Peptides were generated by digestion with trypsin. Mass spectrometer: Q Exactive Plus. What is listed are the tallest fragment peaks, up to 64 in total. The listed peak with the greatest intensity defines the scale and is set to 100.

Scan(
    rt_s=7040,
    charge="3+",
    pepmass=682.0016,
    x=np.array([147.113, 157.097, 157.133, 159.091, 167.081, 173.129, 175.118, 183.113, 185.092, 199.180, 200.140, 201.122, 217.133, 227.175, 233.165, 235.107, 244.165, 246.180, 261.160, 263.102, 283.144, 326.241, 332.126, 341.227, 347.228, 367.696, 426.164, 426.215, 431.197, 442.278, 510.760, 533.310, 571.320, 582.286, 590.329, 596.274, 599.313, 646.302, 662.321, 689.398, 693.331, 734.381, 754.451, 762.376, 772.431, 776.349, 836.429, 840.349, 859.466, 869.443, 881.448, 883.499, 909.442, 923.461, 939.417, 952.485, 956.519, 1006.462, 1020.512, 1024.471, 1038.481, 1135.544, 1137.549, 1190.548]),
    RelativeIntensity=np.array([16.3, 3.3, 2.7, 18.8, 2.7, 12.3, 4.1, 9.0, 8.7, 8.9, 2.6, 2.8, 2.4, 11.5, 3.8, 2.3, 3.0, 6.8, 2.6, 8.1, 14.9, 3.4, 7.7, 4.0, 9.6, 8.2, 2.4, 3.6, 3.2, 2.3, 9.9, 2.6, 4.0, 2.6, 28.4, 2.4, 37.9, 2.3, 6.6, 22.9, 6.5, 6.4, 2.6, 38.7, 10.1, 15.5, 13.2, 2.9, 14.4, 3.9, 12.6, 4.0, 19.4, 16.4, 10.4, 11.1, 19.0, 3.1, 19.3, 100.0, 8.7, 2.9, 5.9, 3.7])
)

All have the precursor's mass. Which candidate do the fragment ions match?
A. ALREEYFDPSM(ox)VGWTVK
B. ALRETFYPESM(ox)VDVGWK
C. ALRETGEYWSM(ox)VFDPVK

Candidate A: ALREEYFDPSM(ox)VGWTVK. Tally of matched b and y ions: 16 for A, 4 for B and 5 for C.

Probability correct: 99%
Explained peaks: 147.113 = y1; 246.180 = y2; 347.228 = y3; 533.310 = y4; 590.329 = y5; 689.398 = y6; 836.429 = y7; 923.461 = y8; 1020.512 = y9; 510.760 = y9²⁺; 1135.544 = y10; 341.227 = b3; 599.313 = b5; 762.376 = b6; 909.442 = b7; 1024.471 = b8; 772.431 = y7-CH4SO; 859.466 = y8-CH4SO; 956.519 = y9-CH4SO; 582.286 = b5-NH3; 1006.462 = b8-H2O; 1190.548 = b10-H2O; 596.274 = b10-NH3²⁺; 157.133 = a2; 571.320 = a5; 734.381 = a6; 881.448 = a7; 157.097 = int(VG); 167.081 = int(PS-H2O); 173.129 = int(TV-CO); 183.113 = int(TV-H2O); 185.092 = int(PS); 201.122 = int(TV); 235.107 = int(FD-CO); 263.102 = int(FD); 332.126 = int(PSM(ox)); 426.164 = int(YFD); 431.197 = int(PSM(ox)V); 159.091 = imm W